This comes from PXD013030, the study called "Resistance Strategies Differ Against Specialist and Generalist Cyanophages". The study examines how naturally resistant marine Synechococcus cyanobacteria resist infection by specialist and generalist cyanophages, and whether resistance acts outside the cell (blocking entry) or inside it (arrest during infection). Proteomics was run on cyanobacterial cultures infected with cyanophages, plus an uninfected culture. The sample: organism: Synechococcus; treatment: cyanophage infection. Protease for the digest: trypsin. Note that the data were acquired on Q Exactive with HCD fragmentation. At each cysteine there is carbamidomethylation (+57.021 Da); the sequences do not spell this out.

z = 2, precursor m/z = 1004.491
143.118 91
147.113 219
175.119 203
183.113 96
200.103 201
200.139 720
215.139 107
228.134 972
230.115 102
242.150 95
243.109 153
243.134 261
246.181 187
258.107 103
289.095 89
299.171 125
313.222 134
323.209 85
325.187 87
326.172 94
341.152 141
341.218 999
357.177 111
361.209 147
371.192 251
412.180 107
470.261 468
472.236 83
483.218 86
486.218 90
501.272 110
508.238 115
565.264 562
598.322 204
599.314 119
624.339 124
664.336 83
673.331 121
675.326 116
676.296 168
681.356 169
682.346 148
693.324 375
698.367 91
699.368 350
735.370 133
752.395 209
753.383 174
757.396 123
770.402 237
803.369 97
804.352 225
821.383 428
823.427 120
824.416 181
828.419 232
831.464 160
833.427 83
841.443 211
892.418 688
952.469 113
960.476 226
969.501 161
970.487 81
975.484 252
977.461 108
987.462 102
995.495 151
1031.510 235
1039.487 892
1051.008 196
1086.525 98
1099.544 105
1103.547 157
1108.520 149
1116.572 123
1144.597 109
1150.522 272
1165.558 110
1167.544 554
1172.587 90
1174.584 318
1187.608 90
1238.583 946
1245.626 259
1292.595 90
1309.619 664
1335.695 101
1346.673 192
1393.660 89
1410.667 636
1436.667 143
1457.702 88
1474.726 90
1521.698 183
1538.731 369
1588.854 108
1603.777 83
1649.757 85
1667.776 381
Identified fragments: 147.113 -> y1 | 200.103 -> AQ internal | 200.139 -> a2 | 215.139 -> LE-CO internal | 228.134 -> b2 | 230.115 -> QT internal | 243.134 -> LE internal | 246.181 -> y2 | 258.107 -> EQ internal | 313.222 -> a3 | 323.209 -> b3-H2O | 341.218 -> b3 | 361.209 -> y3 | 371.192 -> LEQ internal | 470.261 -> b4 | 565.264 -> y5 | 598.322 -> b5 | 676.296 -> y6-NH3 | 681.356 -> b6-H2O | 682.346 -> b6-NH3 | 693.324 -> y6 | 699.368 -> b6 | 752.395 -> b7-H2O | 753.383 -> b7-NH3 | 770.402 -> b7 | 803.369 -> y7-H2O | 804.352 -> y7-NH3 | 821.383 -> y7 | 823.427 -> b8-H2O | 824.416 -> b8-NH3 | 828.419 -> y8-CH4SO | 841.443 -> b8 | 892.418 -> y8 | 952.469 -> b9-NH3 | 969.501 -> b9 | 975.484 -> y9-CH4SO | 995.495 -> parent-H2O(2+) | 1039.487 -> y9 | 1099.544 -> b10-NH3 | 1103.547 -> y10-CH4SO | 1116.572 -> b10 | 1150.522 -> y10-NH3 | 1167.544 -> y10 | 1174.584 -> y11-CH4SO | 1187.608 -> b11 | 1238.583 -> y11 | 1245.626 -> y12-CH4SO | 1292.595 -> y12-NH3 | 1309.619 -> y12 | 1346.673 -> y13-CH4SO | 1410.667 -> y13 | 1474.726 -> y14-CH4SO | 1521.698 -> y14-NH3 | 1538.731 -> y14 | 1603.777 -> y15-CH4SO | 1649.757 -> y15-H2O | 1667.776 -> y15
Proposed peptide: NLLEQTAAQFAQQGM(+15.99)DVK - 99%
Modified residues: oxidation on M15
Theoretical neutral mass: 2006.9731 Da
Intensity explained: 77%
Bond coverage: 15 of 17
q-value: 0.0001